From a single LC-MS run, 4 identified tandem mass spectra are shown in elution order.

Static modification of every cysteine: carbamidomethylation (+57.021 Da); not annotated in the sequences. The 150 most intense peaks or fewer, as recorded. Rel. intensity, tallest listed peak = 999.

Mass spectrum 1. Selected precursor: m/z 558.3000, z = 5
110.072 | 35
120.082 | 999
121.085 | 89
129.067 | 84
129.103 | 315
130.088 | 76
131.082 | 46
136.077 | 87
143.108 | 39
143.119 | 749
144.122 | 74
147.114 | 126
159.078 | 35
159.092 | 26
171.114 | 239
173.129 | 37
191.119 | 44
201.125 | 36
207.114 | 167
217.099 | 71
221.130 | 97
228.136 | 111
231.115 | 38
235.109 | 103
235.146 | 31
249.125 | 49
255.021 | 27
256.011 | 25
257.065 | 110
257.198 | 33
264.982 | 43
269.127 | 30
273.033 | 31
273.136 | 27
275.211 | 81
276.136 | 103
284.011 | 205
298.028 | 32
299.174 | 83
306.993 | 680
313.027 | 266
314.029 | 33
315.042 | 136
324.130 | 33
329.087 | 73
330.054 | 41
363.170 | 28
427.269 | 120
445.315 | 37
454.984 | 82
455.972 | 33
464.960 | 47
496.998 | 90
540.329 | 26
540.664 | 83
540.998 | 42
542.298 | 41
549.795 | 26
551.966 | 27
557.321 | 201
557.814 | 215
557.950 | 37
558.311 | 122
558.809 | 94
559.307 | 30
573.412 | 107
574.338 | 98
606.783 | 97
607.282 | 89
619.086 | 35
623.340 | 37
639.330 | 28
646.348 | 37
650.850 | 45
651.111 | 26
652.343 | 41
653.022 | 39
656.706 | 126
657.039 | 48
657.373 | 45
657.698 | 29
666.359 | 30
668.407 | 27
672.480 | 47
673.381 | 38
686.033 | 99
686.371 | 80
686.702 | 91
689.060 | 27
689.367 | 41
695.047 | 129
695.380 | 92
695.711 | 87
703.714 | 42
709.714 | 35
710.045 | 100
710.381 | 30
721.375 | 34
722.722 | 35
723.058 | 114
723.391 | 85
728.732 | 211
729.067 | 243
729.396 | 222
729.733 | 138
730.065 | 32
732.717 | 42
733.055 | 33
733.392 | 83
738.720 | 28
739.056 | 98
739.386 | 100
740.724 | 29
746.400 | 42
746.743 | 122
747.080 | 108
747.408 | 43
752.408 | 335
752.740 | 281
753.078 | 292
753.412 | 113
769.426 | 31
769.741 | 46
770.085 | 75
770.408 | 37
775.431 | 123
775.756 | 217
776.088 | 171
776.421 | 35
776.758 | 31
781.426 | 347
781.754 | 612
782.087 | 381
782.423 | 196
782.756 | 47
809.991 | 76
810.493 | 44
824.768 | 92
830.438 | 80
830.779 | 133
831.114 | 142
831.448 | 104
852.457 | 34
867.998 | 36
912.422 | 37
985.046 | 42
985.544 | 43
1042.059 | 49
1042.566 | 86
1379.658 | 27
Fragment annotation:
147.114	y1 +K
275.211	y2 +K
573.412	y5 +GLK
672.480	y6 +V
809.991	y13²⁺
540.329	y13³⁺
656.706	y16³⁺ +SFD
1042.059	y17²⁺ +D
695.047	y17³⁺
728.732	y18³⁺ +T
752.408	y19³⁺ +A
781.426	y20³⁺ +S
830.438	y21³⁺ +F
171.114	b2 +AV
228.136	b3 +G
299.174	b4 +A
129.103	y1-H2O
130.088	y1-NH3
257.198	y2-H2O
143.119	a2
276.136	int GAF
363.170	int GAFS
110.072	imm H
120.082	imm F
121.085	imm F isotope
144.122	a2 isotope
657.039	y16³⁺ isotope
657.373	y16³⁺ 2nd isotope
695.380	y17³⁺ isotope
695.711	y17³⁺ 2nd isotope
729.067	y18³⁺ isotope
729.396	y18³⁺ 2nd isotope
729.733	y18³⁺ 3rd isotope
752.740	y19³⁺ isotope
753.078	y19³⁺ 2nd isotope
753.412	y19³⁺ 3rd isotope
781.754	y20³⁺ isotope
782.087	y20³⁺ 2nd isotope
782.423	y20³⁺ 3rd isotope
810.493	y13²⁺ isotope
830.779	y21³⁺ isotope
831.114	y21³⁺ 2nd isotope
831.448	y21³⁺ 3rd isotope
1042.566	y17²⁺ isotope
Best hit: AVGAFSATDSFDHKKFFQMVGLKKK
P(correct): 0.90
Residues whose order the peaks leave open: A1-V2, S10-D12, H13-M19, G21-K23

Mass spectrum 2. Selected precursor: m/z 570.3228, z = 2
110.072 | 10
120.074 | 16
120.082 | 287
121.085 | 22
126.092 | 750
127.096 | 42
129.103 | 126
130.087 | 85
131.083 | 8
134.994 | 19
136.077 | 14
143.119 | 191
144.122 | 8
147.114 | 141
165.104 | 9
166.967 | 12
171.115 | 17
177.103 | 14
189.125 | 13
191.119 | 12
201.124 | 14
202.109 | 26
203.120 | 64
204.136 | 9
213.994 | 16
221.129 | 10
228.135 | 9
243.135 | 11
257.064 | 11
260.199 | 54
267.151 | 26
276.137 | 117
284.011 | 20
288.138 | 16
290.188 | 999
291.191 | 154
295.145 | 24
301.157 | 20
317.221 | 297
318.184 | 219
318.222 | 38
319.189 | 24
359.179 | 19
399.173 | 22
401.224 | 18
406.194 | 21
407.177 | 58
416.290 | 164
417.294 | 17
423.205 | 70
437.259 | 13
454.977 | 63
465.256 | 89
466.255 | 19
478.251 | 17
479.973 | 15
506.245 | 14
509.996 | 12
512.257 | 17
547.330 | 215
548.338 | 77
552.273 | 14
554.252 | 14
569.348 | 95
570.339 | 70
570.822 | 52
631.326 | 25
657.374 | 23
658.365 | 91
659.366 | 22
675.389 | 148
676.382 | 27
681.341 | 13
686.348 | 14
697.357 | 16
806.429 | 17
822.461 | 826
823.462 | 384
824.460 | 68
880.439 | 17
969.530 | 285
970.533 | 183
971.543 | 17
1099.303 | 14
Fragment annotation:
147.114	y1 +K
260.199	y2 +L
317.221	y3 +G
416.290	y4 +V
547.330	y5 +M
675.389	y6 +Q
822.461	y7 +F
969.530	y8 +F
171.115	b1 +[Acetyl]-K
318.184	b2 +F
465.256	b3 +F
880.439	b7
129.103	y1-H2O
130.087	y1-NH3
658.365	y6-NH3
301.157	b2-NH3
143.119	a1
290.188	a2
437.259	a3
267.151	int FF-CO
276.137	int FQ
288.138	int MVG
295.145	int FF
359.179	int QMV
401.224	int MVGL
407.177	int FQM
423.205	int FFQ
506.245	int FQMV
120.082	imm F
121.085	imm F isotope
144.122	a1 isotope
291.191	a2 isotope
318.222	y3 isotope
319.189	b2 isotope
417.294	y4 isotope
466.255	b3 isotope
548.338	y5 isotope
659.366	y6-NH3 isotope
823.462	y7 isotope
824.460	y7 2nd isotope
970.533	y8 isotope
971.543	y8 2nd isotope
Best hit: [Acetyl]-KFFQMVGLK
P(correct): 0.98
Residues whose order the peaks leave open: none

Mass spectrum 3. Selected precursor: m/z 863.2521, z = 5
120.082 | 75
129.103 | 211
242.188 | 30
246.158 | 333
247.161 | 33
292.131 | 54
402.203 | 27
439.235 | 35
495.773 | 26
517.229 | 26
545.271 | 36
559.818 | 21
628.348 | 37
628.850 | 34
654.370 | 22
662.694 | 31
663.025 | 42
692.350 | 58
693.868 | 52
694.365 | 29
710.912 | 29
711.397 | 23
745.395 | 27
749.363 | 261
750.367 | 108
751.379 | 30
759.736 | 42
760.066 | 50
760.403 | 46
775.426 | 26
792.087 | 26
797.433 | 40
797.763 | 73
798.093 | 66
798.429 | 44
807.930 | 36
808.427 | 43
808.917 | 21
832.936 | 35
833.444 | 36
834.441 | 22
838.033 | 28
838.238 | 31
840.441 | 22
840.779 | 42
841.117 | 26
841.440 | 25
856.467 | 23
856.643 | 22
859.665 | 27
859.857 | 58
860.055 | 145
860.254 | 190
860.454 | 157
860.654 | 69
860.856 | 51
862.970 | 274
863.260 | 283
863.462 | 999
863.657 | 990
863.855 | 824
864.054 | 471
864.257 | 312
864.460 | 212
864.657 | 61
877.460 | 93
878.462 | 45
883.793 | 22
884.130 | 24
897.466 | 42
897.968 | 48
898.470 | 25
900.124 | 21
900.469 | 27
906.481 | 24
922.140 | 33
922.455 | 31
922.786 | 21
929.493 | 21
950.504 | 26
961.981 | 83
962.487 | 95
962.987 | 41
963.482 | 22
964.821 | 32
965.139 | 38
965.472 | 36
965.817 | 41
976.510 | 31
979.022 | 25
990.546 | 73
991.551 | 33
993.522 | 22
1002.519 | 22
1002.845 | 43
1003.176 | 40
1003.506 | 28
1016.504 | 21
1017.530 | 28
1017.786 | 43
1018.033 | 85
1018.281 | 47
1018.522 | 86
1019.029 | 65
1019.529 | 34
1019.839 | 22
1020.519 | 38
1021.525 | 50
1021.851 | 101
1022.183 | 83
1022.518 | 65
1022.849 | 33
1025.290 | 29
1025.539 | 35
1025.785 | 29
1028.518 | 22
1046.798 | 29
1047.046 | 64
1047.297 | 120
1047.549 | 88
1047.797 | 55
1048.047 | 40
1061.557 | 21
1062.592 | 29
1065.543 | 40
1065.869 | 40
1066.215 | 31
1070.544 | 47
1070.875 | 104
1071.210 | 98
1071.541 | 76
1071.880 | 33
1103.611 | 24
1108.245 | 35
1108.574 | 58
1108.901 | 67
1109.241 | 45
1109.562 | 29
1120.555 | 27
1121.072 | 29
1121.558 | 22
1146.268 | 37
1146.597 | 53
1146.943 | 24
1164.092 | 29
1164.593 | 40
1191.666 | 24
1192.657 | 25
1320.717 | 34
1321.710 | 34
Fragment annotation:
246.158	y2 +AR
545.271	y5 +SPD
692.350	y6 +F
749.363	y7 +G
877.460	y8 +K
439.235	y8²⁺
990.546	y9 +L
495.773	y9²⁺
1103.611	y10 +I
654.370	y12²⁺ +GF
710.912	y13²⁺ +L
775.426	y14²⁺ +E
832.936	y15²⁺ +D
897.466	y16²⁺ +E
961.981	y17²⁺ +E
1018.522	y18²⁺ +I
1120.555	y20²⁺ +GF
1164.092	y21²⁺ +S
900.124	y24³⁺ +KDK
1019.839	y27³⁺ +MLD
402.203	b4
517.229	b5 +D
559.818	b10²⁺
628.348	b11²⁺ +H
693.868	b12²⁺ +M
807.930	b14²⁺ +LD
929.493	b16²⁺ +KD
993.522	b17²⁺ +K
662.694	b17³⁺
1065.543	b19²⁺ +SG
759.736	b20³⁺ +F
797.433	b21³⁺ +I
840.441	b22³⁺ +E
964.821	b25³⁺ +EDE
1002.519	b26³⁺ +L
1021.525	b27³⁺ +G
1070.544	b28³⁺ +F
1108.245	b29³⁺ +I
1028.518	b18-NH3²⁺
859.665	parent-H2O⁵⁺
859.857	parent-NH3⁵⁺
242.188	int LK
292.131	int SGF
120.082	imm F
247.161	y2 isotope
628.850	b11²⁺ isotope
663.025	b17³⁺ isotope
694.365	b12²⁺ isotope
750.367	y7 isotope
760.066	b20³⁺ isotope
760.403	b20³⁺ 2nd isotope
797.763	b21³⁺ isotope
798.093	b21³⁺ 2nd isotope
798.429	b21³⁺ 3rd isotope
808.427	b14²⁺ isotope
833.444	y15²⁺ isotope
840.779	b22³⁺ isotope
841.117	b22³⁺ 2nd isotope
860.055	parent-NH3⁵⁺ isotope
860.254	parent-NH3⁵⁺ 2nd isotope
860.454	parent-NH3⁵⁺ 3rd isotope
878.462	y8 isotope
897.968	y16²⁺ isotope
898.470	y16²⁺ 2nd isotope
962.487	y17²⁺ isotope
962.987	y17²⁺ 2nd isotope
963.482	y17²⁺ 3rd isotope
991.551	y9 isotope
1002.845	b26³⁺ isotope
1003.176	b26³⁺ 2nd isotope
1003.506	b26³⁺ 3rd isotope
1019.029	y18²⁺ isotope
1019.529	y18²⁺ 2nd isotope
1070.875	b28³⁺ isotope
1071.210	b28³⁺ 2nd isotope
1071.541	b28³⁺ 3rd isotope
1108.574	b29³⁺ isotope
1108.901	b29³⁺ 2nd isotope
1109.241	b29³⁺ 3rd isotope
1164.593	y21²⁺ isotope
Best hit: KSADDVKKVFHMLDKDKSGFIEEDELGFILKGFSPDAR
P(correct): 0.99
Residues whose order the peaks leave open: K1-D4, V6-F10, L13-D14, K15-D16, S34-D36, A37-R38

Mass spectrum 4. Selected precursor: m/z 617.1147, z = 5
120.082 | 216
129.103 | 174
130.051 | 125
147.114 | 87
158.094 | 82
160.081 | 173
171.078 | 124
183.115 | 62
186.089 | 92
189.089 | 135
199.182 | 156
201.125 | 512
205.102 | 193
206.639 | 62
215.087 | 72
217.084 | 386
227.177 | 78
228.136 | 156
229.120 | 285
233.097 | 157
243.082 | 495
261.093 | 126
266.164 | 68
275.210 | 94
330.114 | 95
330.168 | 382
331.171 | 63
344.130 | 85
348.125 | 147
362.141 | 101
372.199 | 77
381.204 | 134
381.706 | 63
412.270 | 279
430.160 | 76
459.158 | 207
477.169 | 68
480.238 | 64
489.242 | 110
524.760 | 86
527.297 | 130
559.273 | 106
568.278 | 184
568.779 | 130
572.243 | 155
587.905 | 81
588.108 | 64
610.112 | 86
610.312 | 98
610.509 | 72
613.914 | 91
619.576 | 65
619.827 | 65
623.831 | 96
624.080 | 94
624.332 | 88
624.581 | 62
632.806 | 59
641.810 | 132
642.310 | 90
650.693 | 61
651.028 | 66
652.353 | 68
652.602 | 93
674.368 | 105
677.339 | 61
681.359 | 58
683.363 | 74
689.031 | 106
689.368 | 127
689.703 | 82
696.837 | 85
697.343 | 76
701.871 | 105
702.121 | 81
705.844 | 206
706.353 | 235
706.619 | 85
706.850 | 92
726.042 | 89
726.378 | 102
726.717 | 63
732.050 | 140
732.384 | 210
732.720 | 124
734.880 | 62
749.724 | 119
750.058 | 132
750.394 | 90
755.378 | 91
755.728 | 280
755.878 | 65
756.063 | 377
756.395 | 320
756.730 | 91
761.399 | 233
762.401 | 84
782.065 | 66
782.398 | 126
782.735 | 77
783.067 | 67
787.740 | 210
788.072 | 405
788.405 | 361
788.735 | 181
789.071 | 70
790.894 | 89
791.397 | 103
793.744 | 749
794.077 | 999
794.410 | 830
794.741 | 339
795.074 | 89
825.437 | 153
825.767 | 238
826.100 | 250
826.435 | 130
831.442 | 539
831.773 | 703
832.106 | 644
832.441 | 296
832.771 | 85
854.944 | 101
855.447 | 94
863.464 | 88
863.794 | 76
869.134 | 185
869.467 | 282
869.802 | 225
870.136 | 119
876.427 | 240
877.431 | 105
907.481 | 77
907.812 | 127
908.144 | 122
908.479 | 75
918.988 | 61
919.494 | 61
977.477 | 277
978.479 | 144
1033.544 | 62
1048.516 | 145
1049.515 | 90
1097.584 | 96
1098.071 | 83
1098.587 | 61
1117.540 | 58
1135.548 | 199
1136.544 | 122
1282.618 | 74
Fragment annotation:
147.114	y1 +K
275.210	y2 +K
412.270	y3 +H
206.639	y3²⁺
527.297	y4 +D
674.368	y5 +F
761.399	y6 +S
381.204	y6²⁺
876.427	y7 +D
977.477	y8 +T
489.242	y8²⁺
1048.516	y9 +A
524.760	y9²⁺
1135.548	y10 +S
568.278	y10²⁺
1282.618	y11 +F
641.810	y11²⁺
705.844	y13²⁺ +GA
755.378	y14²⁺ +V
790.894	y15²⁺ +A
854.944	y16²⁺ +K
918.988	y17²⁺ +K
650.693	y18³⁺ +I
689.031	y19³⁺ +D
732.050	y20³⁺ +E
755.728	y21³⁺ +A
793.744	y22³⁺ +N
831.442	y23³⁺ +L
869.134	y24³⁺ +L
907.481	y25³⁺ +D
130.051	b1 +[Acetyl]-S
261.093	b2 +M
362.141	b3 +T
477.169	b4 +D
129.103	y1-H2O
372.199	y6-H2O²⁺
480.238	y8-H2O²⁺
1117.540	y10-H2O
559.273	y10-H2O²⁺
632.806	y11-H2O²⁺
696.837	y13-H2O²⁺
243.082	b2-H2O
344.130	b3-H2O
459.158	b4-H2O
572.243	b5-H2O
233.097	a2
158.094	int NA-CO
186.089	int NA
189.089	int TD-CO
199.182	int LL-CO
201.125	int DL-CO
217.084	int TD
227.177	int LL
228.136	int LN
229.120	int DL
266.164	int HK
330.114	int MTD-H2O
330.168	int TDL
348.125	int MTD
430.160	int NAED
120.082	imm F
331.171	int TDL isotope
381.706	y6²⁺ isotope
568.779	y10²⁺ isotope
642.310	y11²⁺ isotope
651.028	y18³⁺ isotope
689.368	y19³⁺ isotope
689.703	y19³⁺ 2nd isotope
697.343	y13-H2O²⁺ isotope
732.384	y20³⁺ isotope
732.720	y20³⁺ 2nd isotope
755.878	y14²⁺ isotope
756.063	y21³⁺ isotope
756.395	y21³⁺ 2nd isotope
756.730	y21³⁺ 3rd isotope
762.401	y6 isotope
791.397	y15²⁺ isotope
794.077	y22³⁺ isotope
794.410	y22³⁺ 2nd isotope
794.741	y22³⁺ 3rd isotope
831.773	y23³⁺ isotope
832.106	y23³⁺ 2nd isotope
832.441	y23³⁺ 3rd isotope
855.447	y16²⁺ isotope
869.467	y24³⁺ isotope
869.802	y24³⁺ 2nd isotope
870.136	y24³⁺ 3rd isotope
877.431	y7 isotope
907.812	y25³⁺ isotope
908.144	y25³⁺ 2nd isotope
908.479	y25³⁺ 3rd isotope
919.494	y17²⁺ isotope
978.479	y8 isotope
1049.515	y9 isotope
1136.544	y10 isotope
Best hit: [Acetyl]-SMTDLLNAEDIKKAVGAFSATDSFDHKK
P(correct): 0.99
Residues whose order the peaks leave open: G16-A17

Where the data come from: The analysed material came from Homo sapiens. The proteins were cleaved with trypsin. Fragmentation type: HCD.